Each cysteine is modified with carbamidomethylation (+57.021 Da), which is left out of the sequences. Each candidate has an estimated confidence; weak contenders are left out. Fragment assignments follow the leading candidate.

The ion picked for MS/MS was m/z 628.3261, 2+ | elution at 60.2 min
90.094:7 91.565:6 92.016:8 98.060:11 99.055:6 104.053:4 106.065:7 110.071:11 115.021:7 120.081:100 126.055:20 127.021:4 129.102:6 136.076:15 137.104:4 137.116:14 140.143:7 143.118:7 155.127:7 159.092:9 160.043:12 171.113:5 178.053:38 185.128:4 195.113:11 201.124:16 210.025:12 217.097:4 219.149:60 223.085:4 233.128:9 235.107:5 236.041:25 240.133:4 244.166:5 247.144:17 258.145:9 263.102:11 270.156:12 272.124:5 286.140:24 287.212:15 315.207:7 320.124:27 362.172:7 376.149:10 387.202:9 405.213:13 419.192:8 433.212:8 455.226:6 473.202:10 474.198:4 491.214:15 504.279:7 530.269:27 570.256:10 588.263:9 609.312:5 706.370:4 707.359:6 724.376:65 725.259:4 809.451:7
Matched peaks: 155.13 [y1 +K(+8)], 270.16 [y2 +D], 433.21 [y3 +Y], 530.27 [y4 +P], 724.38 [y6 +PP], 247.14 [b2 +VF], 362.17 [b3 +D], 419.19 [b4 +G], 137.12 [y1-18], 609.31 [y5-18], 706.37 [y6-18], 219.15 [a2], 143.12 [internal-GI-28], 171.11 [internal-GI], 195.11 [internal-PP], 235.11 [internal-FD-28], 263.10 [internal-FD], 286.14 [internal-DGI], 320.12 [internal-FDG], 376.15 [internal-PYD], 455.23 [internal-PPPY], 473.20 [internal-PPYD], 570.26 [internal-PPPYD], 120.08 [imm. F], 136.08 [imm. Y]
Top candidate: VFDGIPPPYDK(+8), firm, 99%
Formula: C54[13C]6H86N10[15N]2O17 | Calculated mass: 1254.6376 Da | Mass error: +0.0 ppm | Intensity explained: 57% | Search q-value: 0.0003

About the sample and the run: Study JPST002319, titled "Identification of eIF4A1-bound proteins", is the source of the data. Organism of origin: Homo sapiens. Experimental condition: strain: HEK293; material: cells; extract: streptavidin pulldown; silac mix: light naive cells vs heavy SBP-tagged eIF4A1-expressing cells. Digestion enzyme: trypsin. Note that the instrument was Q Exactive.